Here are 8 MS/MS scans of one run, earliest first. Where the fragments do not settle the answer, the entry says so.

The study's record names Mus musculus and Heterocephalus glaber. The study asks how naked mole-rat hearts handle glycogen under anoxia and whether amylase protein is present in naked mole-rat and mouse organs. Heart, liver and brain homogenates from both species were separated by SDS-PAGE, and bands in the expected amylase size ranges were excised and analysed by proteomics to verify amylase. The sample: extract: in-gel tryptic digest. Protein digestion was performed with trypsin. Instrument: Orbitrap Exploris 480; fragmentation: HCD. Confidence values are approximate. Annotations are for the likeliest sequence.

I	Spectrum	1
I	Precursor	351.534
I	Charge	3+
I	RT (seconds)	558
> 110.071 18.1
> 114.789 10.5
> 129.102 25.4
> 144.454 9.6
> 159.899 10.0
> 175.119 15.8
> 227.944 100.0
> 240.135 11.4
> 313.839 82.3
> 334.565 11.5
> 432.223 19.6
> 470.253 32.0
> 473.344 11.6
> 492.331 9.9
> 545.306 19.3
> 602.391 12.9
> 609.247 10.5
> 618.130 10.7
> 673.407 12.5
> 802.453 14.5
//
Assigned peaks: [(110.071, "H immonium"), (175.119, "y1"), (313.839, "y7+++"), (432.223, "y3"), (470.253, "y7++"), (545.306, "y4"), (673.407, "y5"), (802.453, "y6")]
Matches:
1. IHEKIQER, 99%
Chemical formula: C45H77N15O14 | Bonds covered: 6 of 7 | Neutral mass: 1051.580 Da

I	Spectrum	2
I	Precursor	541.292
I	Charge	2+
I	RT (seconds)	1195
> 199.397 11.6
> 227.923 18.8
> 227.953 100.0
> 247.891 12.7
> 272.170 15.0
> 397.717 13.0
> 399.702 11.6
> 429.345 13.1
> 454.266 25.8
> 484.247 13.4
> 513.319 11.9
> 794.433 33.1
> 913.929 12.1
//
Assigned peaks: [(272.170, "y2"), (397.717, "y7++"), (454.266, "y8++"), (513.319, "y4"), (794.433, "y7")]
Matches:
1. SSLGSHQLPR, 90%
Chemical formula: C45H76N16O15 | Bonds covered: 4 of 9 | Neutral mass: 1080.569 Da

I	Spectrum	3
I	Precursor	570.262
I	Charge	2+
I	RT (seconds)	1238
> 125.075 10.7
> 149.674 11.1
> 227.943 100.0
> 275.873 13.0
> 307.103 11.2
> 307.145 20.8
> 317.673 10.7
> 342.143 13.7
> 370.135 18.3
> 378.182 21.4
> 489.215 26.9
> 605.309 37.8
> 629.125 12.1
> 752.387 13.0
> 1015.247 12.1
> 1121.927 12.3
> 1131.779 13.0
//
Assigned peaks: [(307.145, "y2"), (370.135, "b4-H2O"), (378.182, "y3"), (489.215, "y4-NH3"), (605.309, "y5"), (752.387, "y6")]
Matches:
1. EGSNFVQAC(cam)K, 90%
Chemical formula: C47H74N14O17S | Bonds covered: 4 of 9 | Organism: Heterocephalus glaber | Neutral mass: 1138.509 Da

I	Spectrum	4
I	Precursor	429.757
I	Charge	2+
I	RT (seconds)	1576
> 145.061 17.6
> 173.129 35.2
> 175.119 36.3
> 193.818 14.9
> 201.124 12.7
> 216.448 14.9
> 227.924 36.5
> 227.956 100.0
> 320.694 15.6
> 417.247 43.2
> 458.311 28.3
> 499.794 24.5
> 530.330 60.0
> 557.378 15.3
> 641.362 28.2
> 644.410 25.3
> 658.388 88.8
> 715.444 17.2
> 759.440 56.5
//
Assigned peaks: [(173.129, "a2"), (175.119, "y1"), (201.124, "b2"), (320.694, "y5-H2O++"), (417.247, "y3"), (530.330, "y4"), (641.362, "y5-NH3"), (658.388, "y5"), (759.440, "y6")]
Matches:
1. VTQLLER, 90%
Chemical formula: C37H67N11O12 | Bonds covered: 5 of 6 | Neutral mass: 857.499 Da

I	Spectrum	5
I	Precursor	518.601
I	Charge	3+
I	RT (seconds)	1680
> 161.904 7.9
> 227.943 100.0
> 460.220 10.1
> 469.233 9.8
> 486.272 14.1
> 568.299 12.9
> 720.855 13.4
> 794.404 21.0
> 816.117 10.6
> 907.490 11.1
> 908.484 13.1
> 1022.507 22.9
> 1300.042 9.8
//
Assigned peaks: [(568.299, "y10++"), (720.855, "y13++"), (794.404, "y7"), (907.490, "y8"), (1022.507, "y9")]
Matches:
1. ITGM(ox)IDLDTSKSTR, 90%
Chemical formula: C63H112N18O25S | Bonds covered: 5 of 13 | Organism: Heterocephalus glaber | Neutral mass: 1552.781 Da

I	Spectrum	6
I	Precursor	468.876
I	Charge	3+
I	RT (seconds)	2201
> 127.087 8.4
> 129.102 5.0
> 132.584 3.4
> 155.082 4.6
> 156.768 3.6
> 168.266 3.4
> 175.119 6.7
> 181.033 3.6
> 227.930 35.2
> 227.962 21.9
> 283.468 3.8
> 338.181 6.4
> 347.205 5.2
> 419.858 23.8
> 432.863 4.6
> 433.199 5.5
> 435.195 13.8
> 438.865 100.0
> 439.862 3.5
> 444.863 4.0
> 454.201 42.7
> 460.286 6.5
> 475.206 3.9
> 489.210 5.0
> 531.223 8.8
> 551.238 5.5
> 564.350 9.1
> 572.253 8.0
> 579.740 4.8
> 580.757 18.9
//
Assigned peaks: no assignments
Matches: unassigned
Neutral mass: 1403.606 Da

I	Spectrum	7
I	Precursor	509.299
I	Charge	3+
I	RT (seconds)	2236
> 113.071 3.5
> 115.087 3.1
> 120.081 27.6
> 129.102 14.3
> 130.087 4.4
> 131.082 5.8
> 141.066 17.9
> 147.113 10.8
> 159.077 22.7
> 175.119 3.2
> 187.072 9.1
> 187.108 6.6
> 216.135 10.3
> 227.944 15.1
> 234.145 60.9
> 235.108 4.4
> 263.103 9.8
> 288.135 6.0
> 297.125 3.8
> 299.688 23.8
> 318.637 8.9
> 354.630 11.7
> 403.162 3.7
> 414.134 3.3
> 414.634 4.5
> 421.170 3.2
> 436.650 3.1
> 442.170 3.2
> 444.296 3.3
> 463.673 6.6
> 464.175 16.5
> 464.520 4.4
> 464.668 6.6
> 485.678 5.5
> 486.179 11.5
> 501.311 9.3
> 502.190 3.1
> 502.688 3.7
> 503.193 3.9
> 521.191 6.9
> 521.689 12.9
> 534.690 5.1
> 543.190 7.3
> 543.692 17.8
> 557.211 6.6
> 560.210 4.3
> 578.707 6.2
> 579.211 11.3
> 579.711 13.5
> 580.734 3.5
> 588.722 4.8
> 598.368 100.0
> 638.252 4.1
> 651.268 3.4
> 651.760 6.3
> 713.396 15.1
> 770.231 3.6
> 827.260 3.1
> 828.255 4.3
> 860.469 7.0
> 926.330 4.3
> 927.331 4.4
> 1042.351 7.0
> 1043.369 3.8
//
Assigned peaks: no assignments
Matches: no confident match
Neutral mass: 1524.875 Da

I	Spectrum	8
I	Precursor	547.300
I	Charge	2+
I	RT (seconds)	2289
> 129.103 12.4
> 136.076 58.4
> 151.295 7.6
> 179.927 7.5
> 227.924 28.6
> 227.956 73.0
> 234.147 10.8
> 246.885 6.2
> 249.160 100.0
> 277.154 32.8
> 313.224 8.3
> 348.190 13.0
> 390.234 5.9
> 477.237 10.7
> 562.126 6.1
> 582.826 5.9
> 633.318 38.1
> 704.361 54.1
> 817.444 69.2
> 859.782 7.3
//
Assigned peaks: no assignments
Matches: no peptide assigned
Neutral mass: 1092.585 Da